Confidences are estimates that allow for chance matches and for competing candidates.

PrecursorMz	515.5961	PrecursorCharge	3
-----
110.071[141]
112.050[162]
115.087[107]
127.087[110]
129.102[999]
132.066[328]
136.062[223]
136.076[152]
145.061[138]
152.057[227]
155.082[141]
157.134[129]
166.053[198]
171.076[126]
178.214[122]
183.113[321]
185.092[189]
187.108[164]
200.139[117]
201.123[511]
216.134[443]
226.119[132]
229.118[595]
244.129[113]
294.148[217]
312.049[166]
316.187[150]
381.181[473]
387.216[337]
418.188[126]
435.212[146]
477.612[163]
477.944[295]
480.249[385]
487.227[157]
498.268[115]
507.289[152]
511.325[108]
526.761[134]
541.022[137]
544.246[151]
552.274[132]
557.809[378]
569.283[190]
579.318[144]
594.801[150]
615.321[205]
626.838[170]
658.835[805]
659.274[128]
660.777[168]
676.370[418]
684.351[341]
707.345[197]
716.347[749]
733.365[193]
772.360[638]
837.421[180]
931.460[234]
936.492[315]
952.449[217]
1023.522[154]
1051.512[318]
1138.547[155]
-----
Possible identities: {"LDSDARNPPVVSKM(ox)": "99%"}
Elemental formula: C64H109N19O23S
Mass error: +0.0 ppm
Intensity explained: 48%
Backbone bonds with an ion: 11 of 13
Organism: Homo sapiens
Identified fragments:
m/z 166.053: y1
m/z 187.108: VS internal
m/z 201.123: a2
m/z 216.134: SK internal
m/z 229.118: b2
m/z 294.148: y2
m/z 381.181: y3
m/z 387.216: y7^2
m/z 435.212: b8^2
m/z 480.249: y4
m/z 511.325: PVVSK internal
m/z 557.809: y10^2
m/z 579.318: y5
m/z 615.321: y11^2
m/z 626.838: y12-CH4SO^2
m/z 658.835: y12^2
m/z 676.370: y6
m/z 684.351: y13-CH4SO^2
m/z 707.345: y13-H2O^2
m/z 716.347: y13^2
m/z 772.360: b7

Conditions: Organism(s): Homo sapiens. HLA-I immunoprecipitation from isolated hepatocytes; peptides eluted with 0.15% TFA, 10 kDa filtered, C18/HLB desalted; nanoLC (50 cm C18, 2 h gradient) on Orbitrap Fusion Lumos, positive mode, DDA with HCD fragmentation. Sample details: extract: HLA-I bound peptides (immunoprecipitation). The peptides were analyzed without enzymatic digestion. Fragmentation was carried out by HCD, with Orbitrap Fusion Lumos as the instrument.